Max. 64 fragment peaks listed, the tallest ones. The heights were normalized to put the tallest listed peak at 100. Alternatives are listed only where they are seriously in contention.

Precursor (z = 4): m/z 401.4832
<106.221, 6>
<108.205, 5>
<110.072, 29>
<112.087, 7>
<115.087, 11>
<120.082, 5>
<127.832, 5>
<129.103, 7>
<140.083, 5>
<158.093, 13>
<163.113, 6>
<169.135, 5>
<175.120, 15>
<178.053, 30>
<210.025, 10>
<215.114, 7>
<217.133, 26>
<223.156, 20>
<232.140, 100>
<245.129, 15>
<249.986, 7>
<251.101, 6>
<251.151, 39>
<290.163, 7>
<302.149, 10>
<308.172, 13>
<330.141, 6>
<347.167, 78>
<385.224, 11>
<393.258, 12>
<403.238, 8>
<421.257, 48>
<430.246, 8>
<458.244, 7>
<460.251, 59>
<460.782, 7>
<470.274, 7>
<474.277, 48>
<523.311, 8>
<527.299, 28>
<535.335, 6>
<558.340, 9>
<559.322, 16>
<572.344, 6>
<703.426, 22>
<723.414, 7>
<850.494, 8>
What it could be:
#1 HLGIPKPFGPVIN[Deamidated]GR - almost certain
Elemental formula: C75H119N21O18
Theoretical neutral mass: 1601.9042 Da
Matched intensity: 76%
Bonds covered: 9 of 14
Protein: Protein-arginine deiminase type-4 (PADI4, Q9UM07)
Protein positions: 595-609
Organism: Homo sapiens
Observed mass: 1601.904 Da
Order not fixed by the main ion series: H1-L2, P5-G9
Peak labels: H immonium (110.072), R-NH3 immonium (112.087), F immonium (120.082), y1-NH3+ (158.093), y1+ (175.120), y2-NH3+ (215.114), PF-CO internal (217.133), a2+ (223.156), y2+ (232.140), PF internal (245.129), b2+ (251.151), b3-H2O+ (290.163), PFG internal (302.149), b3+ (308.172), y3-NH3+ (330.141), y3+ (347.167), a4+ (393.258), b4+ (421.257), KPFG internal (430.246), y4+ (460.251), PKPF internal (470.274), b9++ (474.277), PKPFG internal (527.299), y5+ (559.322), b11++ (572.344)

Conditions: Protease: trypsin. Precursors were fragmented using HCD; instrument: Q Exactive.